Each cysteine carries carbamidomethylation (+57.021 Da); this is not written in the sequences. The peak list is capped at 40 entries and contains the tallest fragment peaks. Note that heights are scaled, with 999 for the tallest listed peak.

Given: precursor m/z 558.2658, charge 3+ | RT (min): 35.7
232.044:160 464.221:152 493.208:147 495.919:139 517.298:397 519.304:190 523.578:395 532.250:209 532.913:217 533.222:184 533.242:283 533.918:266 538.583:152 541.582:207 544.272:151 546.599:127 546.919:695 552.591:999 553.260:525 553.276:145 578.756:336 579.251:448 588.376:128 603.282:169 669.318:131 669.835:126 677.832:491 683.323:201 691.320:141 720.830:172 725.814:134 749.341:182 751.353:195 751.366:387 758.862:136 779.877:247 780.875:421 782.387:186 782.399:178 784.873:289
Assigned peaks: 517.298 [y(5)], 677.832 [y(12) 2+], 751.366 [y(13) 2+], 779.877 [y(14) 2+], 578.756 [b(10) 2+], 669.318 [y(12)-NH3 2+], 552.591 [p-NH3 3+]
Rank 1: NGFIQSLKDDPSVSK + a calcium ion in place of two protons (+37.947 Da) (site open)
Confidence: low
Could also be: none

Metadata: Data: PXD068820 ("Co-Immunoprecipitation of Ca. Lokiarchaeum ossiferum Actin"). Taxonomy: Candidatus Lokiarchaeum ossiferum. Recorded for this sample: material: formaldehyde-crosslinked cell lysate; treatment: anti-Lokiactin antibody pull-down; extract: immunoprecipitation, on-bead digest. Proteins were proteolysed with trypsin. The instrument used was timsTOF HT.